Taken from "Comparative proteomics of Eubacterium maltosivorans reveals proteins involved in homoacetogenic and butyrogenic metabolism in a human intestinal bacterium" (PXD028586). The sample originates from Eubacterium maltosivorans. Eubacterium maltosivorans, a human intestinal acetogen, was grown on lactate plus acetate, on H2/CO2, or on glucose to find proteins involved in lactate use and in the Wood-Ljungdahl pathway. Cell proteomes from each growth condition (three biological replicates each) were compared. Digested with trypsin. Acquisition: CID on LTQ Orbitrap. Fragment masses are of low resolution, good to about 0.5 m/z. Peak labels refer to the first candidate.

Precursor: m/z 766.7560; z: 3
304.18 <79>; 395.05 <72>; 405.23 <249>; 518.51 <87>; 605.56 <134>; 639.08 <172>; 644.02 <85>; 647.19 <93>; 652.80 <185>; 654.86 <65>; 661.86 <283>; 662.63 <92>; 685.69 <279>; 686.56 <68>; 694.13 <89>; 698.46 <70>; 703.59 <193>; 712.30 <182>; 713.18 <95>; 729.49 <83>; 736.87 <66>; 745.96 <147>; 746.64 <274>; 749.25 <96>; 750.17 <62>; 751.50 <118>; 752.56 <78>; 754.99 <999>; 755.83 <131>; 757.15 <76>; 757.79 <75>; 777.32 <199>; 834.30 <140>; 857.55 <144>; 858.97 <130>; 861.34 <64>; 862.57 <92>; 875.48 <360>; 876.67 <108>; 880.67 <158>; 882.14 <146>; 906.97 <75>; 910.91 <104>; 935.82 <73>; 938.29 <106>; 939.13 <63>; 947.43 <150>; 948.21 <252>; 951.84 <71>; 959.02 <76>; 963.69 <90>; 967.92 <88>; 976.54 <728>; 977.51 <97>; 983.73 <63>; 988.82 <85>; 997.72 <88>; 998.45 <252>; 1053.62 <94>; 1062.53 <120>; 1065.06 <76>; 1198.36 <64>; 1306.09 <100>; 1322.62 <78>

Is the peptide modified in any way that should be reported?
No reportable modification.

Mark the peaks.
304.18 [y2 +ER], 405.23 [y3 +T], 875.48 [y7], 976.54 [y8 +T], 880.67 [b8], 605.56 [b11++ +IDT], 661.86 [b12++ +L], 777.32 [b14++ +TE], 834.30 [b15++ +N], 998.45 [b18++ +NLT], 1062.53 [b19++ +E], 857.55 [y7-H2O], 906.97 [y16-H2O++], 963.69 [y17-H2O++], 862.57 [b8-H2O], 703.59 [b13-H2O++], 882.14 [b16-H2O++], 1053.62 [b19-H2O++], 729.49 [y6-NH3 or y19+++], 876.67 [y7 13C], 977.51 [y8 13C]

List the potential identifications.
LLKLDPSIIDTLTENNLTER
Estimated probability: 0.99

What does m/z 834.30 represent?
m/z 834.30 is due to b15++, that is, the first 15 residues (LLKLDPSIIDTLTEN), charge 2+.

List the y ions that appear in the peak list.
y2, y3, y7 and y8.